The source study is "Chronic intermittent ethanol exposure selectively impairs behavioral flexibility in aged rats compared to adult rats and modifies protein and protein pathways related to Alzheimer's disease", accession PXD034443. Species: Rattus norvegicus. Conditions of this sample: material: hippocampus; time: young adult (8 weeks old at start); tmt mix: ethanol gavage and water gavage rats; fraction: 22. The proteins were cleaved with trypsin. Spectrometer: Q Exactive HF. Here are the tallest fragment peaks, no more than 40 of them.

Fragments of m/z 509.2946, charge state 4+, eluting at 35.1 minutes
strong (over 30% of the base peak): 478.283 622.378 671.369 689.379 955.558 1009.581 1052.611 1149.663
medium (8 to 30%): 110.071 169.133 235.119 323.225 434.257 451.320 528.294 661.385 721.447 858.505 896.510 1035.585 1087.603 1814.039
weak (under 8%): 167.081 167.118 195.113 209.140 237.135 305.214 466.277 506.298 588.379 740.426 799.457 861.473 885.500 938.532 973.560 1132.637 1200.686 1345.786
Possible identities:
* [+304.2071]-EAPSPVPPPHVPPRPR | high
Formula: C87[13C]7H149N25[15N]2O23
Precursor error: -0.1 ppm
Share of listed intensity explained: 77%
Bond coverage: 8 of 15
Protein match: Sorbin and SH3 domain containing 2 (Sorbs2, A0ABK0LBD9)
Protein positions: 263-278
Species: Rattus norvegicus
Measured neutral mass: 2033.149 Da
Fragment ions: immonium H (110.071) | int PP-CO (167.118) | int PP (195.113) | int HV-CO (209.140) | int PH (235.119) | int HV (237.135) | whole tag (305.214) | b1 (434.257) | y8 2+ (478.283) | int PPPHV (528.294) | y5 (622.378) | a4 (661.385) | b4-H2O (671.369) | b4 (689.379) | y6 (721.447) | y7 (858.505) | b6 (885.500) | y8-NH3 (938.532) | y8 (955.558) | y9-NH3 (1035.585) | y9 (1052.611) | y10-NH3 (1132.637) | y10 (1149.663) | y12 (1345.786)